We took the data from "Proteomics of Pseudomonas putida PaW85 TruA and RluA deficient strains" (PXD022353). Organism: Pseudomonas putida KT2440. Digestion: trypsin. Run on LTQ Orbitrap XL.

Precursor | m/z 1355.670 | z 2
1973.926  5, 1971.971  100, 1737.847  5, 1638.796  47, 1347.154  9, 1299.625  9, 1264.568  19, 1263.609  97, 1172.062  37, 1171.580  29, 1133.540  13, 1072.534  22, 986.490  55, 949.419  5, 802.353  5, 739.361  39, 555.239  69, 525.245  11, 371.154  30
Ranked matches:
  IAPSPTGDPHVGTAYIALFNYC[Carbamidomethyl]FAK	0.90
Modified residues: carbamidomethylation on C22
Monoisotopic mass: 2709.3261 Da
Intensity explained: 84%
Precursor neutral mass: 2709.325 Da
Order not fixed by the main ion series: I1-A2, P3-D8, P9-H10, G12-I16, A17-L18, N20-Y21, C22-K25
What each peak is:
y4	525.245
y6	802.353
y7	949.419
y9	1133.540
y14	1638.796
y15	1737.847
y17	1971.971
y17(2+)	986.490
y23(2+)	1263.609
b8	739.361
b11	1072.534
prec-NH3(2+)	1347.154
int. PTGD	371.154
int. PSPTGD	555.239